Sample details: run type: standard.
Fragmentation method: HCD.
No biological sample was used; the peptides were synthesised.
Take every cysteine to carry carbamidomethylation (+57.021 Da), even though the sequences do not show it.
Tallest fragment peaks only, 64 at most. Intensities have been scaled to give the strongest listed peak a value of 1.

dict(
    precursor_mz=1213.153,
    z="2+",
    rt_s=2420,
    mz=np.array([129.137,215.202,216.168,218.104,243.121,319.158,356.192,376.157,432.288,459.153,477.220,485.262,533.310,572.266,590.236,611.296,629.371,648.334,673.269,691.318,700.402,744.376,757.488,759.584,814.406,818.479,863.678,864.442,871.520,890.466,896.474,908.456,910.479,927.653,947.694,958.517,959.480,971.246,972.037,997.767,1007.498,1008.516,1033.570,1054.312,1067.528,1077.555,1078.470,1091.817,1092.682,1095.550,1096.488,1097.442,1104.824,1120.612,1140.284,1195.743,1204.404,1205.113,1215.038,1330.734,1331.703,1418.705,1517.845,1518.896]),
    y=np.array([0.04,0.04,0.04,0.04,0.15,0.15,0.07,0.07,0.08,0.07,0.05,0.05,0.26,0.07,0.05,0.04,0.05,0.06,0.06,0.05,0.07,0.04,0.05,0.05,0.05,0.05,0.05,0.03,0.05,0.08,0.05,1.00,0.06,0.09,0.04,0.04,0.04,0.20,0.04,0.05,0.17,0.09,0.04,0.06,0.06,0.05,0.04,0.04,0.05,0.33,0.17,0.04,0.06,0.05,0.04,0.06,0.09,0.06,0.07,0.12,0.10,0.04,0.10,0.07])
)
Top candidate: LELESKGGGSHPLLVPYDTLTAK (prob. 0.60)
Interpreted peaks: {"432.288": "y4", "485.262": "b4", "890.466": "y8-H2O", "908.456": "y8", "1095.550": "b11", "1120.612": "y10", "1517.845": "b15"}